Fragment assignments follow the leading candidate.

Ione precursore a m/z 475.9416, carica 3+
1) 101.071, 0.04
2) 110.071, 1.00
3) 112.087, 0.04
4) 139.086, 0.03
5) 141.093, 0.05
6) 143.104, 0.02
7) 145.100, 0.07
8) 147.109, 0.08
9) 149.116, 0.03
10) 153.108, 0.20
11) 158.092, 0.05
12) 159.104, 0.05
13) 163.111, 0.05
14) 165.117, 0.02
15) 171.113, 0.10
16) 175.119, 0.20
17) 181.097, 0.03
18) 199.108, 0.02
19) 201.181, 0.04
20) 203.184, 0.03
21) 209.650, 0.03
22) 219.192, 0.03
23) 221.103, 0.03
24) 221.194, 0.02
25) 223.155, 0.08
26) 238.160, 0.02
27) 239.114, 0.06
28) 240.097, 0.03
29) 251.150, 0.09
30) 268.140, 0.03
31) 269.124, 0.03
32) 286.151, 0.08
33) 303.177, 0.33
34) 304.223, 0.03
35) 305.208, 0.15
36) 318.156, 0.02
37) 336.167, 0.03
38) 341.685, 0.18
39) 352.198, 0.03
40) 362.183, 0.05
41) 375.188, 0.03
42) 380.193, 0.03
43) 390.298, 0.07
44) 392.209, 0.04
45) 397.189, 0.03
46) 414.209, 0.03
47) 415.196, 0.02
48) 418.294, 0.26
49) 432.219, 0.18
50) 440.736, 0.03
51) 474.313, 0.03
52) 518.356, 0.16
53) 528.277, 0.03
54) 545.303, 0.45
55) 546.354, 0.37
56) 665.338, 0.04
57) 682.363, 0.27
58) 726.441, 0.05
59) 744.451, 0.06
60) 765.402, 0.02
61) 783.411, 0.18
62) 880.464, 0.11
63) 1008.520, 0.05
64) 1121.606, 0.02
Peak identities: 175.119 [y1], 303.177 [y2], 432.219 [y3], 545.303 [y4], 682.363 [y5], 341.685 [y5++], 783.411 [y6], 392.209 [y6++], 880.464 [y7], 440.736 [y7++], 1008.520 [y9], 418.294 [b1], 546.354 [b3], 744.451 [b5], 158.092 [y1-NH3], 286.151 [y2-NH3], 414.209 [y3-H2O], 415.196 [y3-NH3], 528.277 [y4-NH3], 665.338 [y5-NH3], 765.402 [y6-H2O], 726.441 [b5-H2O], 390.298 [a1], 518.356 [a3], 171.113 [PT-CO internal], 181.097 [PT-H2O internal], 199.108 [PT internal], 221.103 [TH-H2O internal], 223.155 [HL-CO internal], 239.114 [TH internal], 251.150 [HL internal], 318.156 [PTH-H2O internal], 336.167 [PTH internal], 352.198 [THL internal], 362.183 [HLE-H2O internal], 380.193 [HLE internal], 101.071 [imm. Q], 110.071 [imm. H], 112.087 [imm. R-NH3]
Suggested sequence: [+304.2054]-IGAPTHLEQR
ID confidence: 0.99
Next best: none
Chemical formula: C55[13C]7H104N19[15N]O18
Bonds covered: 8 of 9
Neutral mass: 1424.803 Da

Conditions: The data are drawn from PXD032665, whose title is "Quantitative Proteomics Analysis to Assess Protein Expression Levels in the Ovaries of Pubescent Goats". The sample analysed here came from Capra hircus. Recorded for this sample: strain: Anhui white goat; material: ovary; itraq mix: prepubertal and pubertal ovaries. Proteins were cut into peptides with trypsin. Instrument | Q Exactive HF.